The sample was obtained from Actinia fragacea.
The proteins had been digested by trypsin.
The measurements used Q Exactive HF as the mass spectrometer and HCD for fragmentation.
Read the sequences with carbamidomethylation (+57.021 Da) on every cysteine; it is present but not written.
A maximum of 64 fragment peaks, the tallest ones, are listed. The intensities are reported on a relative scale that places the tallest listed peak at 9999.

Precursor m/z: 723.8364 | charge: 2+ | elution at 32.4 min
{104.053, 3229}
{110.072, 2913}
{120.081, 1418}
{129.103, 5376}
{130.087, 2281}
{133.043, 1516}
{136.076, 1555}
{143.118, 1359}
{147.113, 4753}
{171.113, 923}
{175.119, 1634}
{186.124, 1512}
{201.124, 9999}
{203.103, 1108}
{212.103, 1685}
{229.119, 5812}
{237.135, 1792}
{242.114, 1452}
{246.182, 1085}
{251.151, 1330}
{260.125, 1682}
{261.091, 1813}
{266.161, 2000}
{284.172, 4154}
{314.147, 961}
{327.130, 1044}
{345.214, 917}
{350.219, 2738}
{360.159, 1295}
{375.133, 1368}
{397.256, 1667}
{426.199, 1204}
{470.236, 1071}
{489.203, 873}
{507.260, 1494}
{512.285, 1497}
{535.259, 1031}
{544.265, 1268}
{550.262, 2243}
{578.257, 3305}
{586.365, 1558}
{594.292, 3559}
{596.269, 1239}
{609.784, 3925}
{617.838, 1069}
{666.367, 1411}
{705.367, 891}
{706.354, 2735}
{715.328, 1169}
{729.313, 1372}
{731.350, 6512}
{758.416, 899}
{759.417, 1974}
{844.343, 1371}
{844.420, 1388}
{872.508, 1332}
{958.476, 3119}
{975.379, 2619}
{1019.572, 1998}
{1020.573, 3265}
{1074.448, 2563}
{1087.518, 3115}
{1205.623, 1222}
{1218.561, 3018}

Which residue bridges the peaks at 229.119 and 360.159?
The distance between the peaks is 131.040, which fits the residue mass of methionine (M), 131.040.

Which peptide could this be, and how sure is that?
DIMENIHSTCVK 99%

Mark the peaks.
104.053  imm M
110.072  imm H
129.103  y1-H2O
130.087  y1-NH3
133.043  imm C(cam)
147.113  y1
201.124  a2
229.119  b2
246.182  y2
251.151  internal-IH
261.091  internal-ME
360.159  b3
375.133  internal-MEN
489.203  b4
507.260  y4
535.259  y9-H2O²⁺
544.265  y9²⁺
594.292  y5
609.784  y10²⁺
715.328  precursor-NH3²⁺
731.350  y6
958.476  y8
1087.518  y9
1218.561  y10

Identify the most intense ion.
m/z 201.124 = a2; the first 2 residues (DI), charge 1+, minus CO.